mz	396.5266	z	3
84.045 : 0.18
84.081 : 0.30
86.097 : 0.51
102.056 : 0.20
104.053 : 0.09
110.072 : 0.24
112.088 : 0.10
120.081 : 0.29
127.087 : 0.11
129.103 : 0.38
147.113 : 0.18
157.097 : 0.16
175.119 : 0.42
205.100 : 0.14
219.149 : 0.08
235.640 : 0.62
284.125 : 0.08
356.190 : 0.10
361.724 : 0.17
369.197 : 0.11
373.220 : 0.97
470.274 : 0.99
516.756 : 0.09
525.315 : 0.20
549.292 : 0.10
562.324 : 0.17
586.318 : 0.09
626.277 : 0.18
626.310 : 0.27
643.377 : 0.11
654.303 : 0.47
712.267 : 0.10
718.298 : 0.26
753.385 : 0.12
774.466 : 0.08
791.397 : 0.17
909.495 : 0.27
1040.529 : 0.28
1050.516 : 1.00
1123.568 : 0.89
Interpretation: M(+15.99)MRPGEPPTR (confidence 50%); or MM(+15.99)RPGEPPTR (confidence 45%)
Same sequence; the site is what is uncertain.
Precursor neutral mass: 1186.558 Da
Peak labels, assuming the first:
y4: 470.274
y3: 373.220
y4²⁺: 235.640
b6-CH4SO: 654.303
y1: 175.119
y9: 1040.529
y8: 909.495
b6: 718.298
imm E: 102.056
imm E-H2O: 84.045
y7: 753.385
imm R-NH3: 112.088
y3-NH3: 356.190
imm M: 104.053
PGE internal: 284.125

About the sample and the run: The sample was prepared from Enterobacter cloacae. Sample details: strain: ATCC 23355; material: cell lysate; extract: streptavidin enrichment of click-labelled proteins. Digestion enzyme: trypsin. Tandem mass spectra were obtained on Q Exactive Plus. Multiply charged fragments may be listed at their singly charged m/z, since the data were charge-deconvoluted.